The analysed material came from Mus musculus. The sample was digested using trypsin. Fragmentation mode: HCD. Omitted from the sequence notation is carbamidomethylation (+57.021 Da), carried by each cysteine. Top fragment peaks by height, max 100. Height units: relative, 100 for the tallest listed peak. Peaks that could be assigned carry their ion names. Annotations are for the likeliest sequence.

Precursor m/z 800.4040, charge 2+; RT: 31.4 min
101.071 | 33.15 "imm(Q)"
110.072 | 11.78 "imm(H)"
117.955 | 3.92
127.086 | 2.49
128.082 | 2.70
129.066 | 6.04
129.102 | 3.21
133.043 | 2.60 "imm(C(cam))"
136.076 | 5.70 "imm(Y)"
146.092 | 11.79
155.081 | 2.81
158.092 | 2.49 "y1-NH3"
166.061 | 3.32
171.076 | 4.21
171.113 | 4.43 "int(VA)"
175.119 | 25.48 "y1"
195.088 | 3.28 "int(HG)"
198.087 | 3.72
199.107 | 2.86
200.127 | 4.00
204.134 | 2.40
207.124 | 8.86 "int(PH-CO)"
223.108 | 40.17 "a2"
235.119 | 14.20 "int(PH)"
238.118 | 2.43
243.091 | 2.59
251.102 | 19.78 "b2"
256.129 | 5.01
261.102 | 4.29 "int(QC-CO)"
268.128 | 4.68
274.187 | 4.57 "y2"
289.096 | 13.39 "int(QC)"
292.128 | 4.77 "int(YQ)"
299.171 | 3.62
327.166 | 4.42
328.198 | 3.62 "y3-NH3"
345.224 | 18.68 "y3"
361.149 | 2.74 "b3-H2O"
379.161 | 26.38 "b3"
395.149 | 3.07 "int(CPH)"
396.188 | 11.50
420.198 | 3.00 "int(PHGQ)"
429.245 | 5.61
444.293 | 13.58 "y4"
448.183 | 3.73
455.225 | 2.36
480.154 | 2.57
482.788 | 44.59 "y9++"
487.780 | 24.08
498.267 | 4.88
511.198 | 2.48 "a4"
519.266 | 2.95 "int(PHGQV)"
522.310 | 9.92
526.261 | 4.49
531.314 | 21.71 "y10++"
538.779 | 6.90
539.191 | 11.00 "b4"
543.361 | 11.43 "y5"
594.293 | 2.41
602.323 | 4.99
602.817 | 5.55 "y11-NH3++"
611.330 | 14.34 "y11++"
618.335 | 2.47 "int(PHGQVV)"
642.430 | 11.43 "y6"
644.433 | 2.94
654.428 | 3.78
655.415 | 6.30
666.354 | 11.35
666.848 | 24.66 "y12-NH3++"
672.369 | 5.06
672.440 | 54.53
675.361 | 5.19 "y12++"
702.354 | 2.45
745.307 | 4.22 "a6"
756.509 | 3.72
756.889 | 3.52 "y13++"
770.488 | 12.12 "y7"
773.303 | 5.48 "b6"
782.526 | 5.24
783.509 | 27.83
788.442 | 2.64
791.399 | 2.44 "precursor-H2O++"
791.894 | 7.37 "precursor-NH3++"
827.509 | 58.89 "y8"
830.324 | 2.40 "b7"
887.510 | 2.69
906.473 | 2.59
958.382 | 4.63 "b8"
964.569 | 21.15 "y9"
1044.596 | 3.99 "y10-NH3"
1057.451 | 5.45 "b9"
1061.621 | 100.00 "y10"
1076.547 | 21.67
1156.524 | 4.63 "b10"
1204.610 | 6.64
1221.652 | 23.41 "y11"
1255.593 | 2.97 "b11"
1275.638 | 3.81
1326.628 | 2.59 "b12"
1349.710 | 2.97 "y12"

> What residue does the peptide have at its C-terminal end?
Residue: arginine (R).

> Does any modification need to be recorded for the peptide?
No, none to report.

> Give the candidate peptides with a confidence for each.
* SYQCPHGQVVVAVR | 0.99